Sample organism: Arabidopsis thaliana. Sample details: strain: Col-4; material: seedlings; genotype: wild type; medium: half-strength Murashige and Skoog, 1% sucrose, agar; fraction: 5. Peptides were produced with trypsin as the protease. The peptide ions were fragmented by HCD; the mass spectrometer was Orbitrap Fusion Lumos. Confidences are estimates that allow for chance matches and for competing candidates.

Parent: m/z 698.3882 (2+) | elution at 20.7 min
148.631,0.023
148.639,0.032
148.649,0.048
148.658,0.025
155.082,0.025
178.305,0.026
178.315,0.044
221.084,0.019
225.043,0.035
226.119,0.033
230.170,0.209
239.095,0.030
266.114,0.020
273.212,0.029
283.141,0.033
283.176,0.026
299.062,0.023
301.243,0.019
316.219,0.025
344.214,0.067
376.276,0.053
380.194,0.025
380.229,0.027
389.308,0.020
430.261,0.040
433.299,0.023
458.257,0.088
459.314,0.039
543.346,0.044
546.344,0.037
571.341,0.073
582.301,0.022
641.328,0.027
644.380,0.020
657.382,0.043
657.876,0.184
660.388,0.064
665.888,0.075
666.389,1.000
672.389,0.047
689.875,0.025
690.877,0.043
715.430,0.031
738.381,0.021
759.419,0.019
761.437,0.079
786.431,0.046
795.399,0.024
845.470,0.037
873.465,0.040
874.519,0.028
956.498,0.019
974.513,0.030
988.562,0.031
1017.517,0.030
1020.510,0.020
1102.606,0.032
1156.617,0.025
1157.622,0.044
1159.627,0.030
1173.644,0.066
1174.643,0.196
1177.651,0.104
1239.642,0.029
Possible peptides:
1) (tmt)-NNLTNSM(ox)K(tmt) | probable
Calculated monoisotopic mass: 1394.7593 Da
Mass error: +1.8 ppm
Explained intensity: 55%
Precursor neutral mass: 1394.762 Da
Explained peaks: 376.276 [y1]; 344.214 [b1]; 458.257 [b2]; 571.341 [b3]; 672.389 [b4]; 786.431 [b5]; 873.465 [b6]; 459.314 [y2-64]; 546.344 [y3-64]; 660.388 [y4-64]; 761.437 [y5-64]; 874.519 [y6-64]; 988.562 [y7-64]; 956.498 [b7-64]; 316.219 [a1]; 430.261 [a2]; 543.346 [a3]; 845.470 [a6]; 666.389 [prec-64^2]; 689.875 [prec-17^2]; 230.170 [cleaved tag]